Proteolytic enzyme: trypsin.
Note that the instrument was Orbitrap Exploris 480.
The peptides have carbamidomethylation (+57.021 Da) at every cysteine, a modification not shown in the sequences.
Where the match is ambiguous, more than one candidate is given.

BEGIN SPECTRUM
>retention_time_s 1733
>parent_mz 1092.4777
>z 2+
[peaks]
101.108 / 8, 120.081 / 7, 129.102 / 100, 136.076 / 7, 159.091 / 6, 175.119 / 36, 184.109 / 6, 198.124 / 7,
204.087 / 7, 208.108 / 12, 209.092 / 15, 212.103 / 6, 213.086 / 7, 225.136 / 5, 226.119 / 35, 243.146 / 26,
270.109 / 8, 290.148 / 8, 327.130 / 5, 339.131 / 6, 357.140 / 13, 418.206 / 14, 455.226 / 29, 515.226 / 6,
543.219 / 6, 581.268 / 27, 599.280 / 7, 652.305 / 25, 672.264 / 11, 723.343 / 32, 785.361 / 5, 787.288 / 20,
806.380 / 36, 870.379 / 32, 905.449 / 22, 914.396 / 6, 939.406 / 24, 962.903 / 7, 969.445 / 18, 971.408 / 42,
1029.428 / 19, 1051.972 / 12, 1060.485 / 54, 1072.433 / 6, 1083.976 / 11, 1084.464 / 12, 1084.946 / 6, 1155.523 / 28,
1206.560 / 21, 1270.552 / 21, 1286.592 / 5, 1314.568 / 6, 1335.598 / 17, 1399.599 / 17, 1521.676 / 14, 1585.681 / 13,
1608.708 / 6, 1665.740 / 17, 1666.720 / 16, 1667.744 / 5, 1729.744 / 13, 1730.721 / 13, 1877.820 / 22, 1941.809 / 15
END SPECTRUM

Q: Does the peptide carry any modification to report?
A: Yes, namely oxidation on M12.

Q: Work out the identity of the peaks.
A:
175.119 y1 +R
290.148 y2 +D
418.206 y3 +Q
581.268 y4 +Y
652.305 y5 +A
723.343 y6 +A
870.379 y7 +M(+15.99)
969.445 y8 +V
1155.523 y9 +W
1270.552 y10 +D
1399.599 y11 +E
1585.681 y12 +W
1729.744 y14 +GS
1941.809 y16 +PD
971.408 y16^2+
243.146 b2 +KN
455.226 b4 +PD
599.280 b6 +GS
785.361 b7 +W
914.396 b8 +E
1029.428 b9 +D
1314.568 b11 +WV
806.380 y7-CH4SO
905.449 y8-CH4SO
1206.560 y10-CH4SO
1335.598 y11-CH4SO
1521.676 y12-CH4SO
1608.708 y13-CH4SO
1665.740 y14-CH4SO
1877.820 y16-CH4SO
962.903 y16-NH3^2+
225.136 b2-H2O
226.119 b2-NH3
939.406 b16-NH3^2+
101.108 a1
1060.485 precursor-CH4SO^2+
1083.976 precursor-NH3^2+
184.109 int NP-CO
212.103 int NP
213.086 int PD
270.109 int PDG
327.130 int NPD
357.140 int PDGS
543.219 int PDGSW
672.264 int PDGSWE
136.076 immonium Y
159.091 immonium W

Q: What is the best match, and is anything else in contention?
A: KNPDGSWEDWVM(+15.99)AAYQDR
Certainty: 99%